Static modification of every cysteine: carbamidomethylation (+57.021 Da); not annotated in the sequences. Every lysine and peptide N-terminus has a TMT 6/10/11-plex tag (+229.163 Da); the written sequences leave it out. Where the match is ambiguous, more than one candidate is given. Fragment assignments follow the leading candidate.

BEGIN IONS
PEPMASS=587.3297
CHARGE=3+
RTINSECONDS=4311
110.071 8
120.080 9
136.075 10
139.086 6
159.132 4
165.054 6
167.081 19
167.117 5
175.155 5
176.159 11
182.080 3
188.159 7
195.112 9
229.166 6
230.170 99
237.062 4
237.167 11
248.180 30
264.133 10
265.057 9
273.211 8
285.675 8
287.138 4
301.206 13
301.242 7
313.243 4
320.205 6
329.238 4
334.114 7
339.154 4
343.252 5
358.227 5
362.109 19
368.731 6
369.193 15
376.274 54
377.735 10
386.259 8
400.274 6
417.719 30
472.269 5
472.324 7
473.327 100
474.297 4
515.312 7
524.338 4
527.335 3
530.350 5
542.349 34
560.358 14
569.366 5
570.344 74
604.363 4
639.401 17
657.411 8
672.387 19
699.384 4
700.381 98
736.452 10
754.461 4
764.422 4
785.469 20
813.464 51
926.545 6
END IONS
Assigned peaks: {"376.274": "y1+", "473.327": "y2+", "237.167": "y2++", "369.193": "y4++", "417.719": "y5++", "301.206": "b1+", "358.227": "b2+", "472.269": "b4+", "700.381": "b6+", "813.464": "b7+", "926.545": "b8+", "542.349": "y3-H3PO4+", "639.401": "y4-H3PO4+", "320.205": "y4-H3PO4++", "736.452": "y5-H3PO4+", "368.731": "y5-H3PO4++", "273.211": "a1+", "672.387": "a6+", "785.469": "a7+", "167.117": "int(PP-CO)", "195.112": "int(PP)", "237.062": "int(PS(+79.97)-CO)", "265.057": "int(PS(+79.97))", "362.109": "int(PPS(+79.97))", "230.170": "intact tag"}
Assignment: AGGGDLLLPPS(+79.97)PK
Confidence: almost certain, 99%
Mods: phosphorylation on S11
Calculated monoisotopic mass: 1758.9687 Da
Mass error: -0.8 ppm
Explained intensity: 65%

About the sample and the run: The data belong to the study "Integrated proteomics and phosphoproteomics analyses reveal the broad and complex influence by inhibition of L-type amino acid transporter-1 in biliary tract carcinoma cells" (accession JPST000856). The specimen is from Homo sapiens. Conditions of this sample: strain: KKU-213; material: biliary tract cancer cells; extract: IMAC phosphopeptide enrichment. Protease used: trypsin. Acquisition instrument: Q Exactive.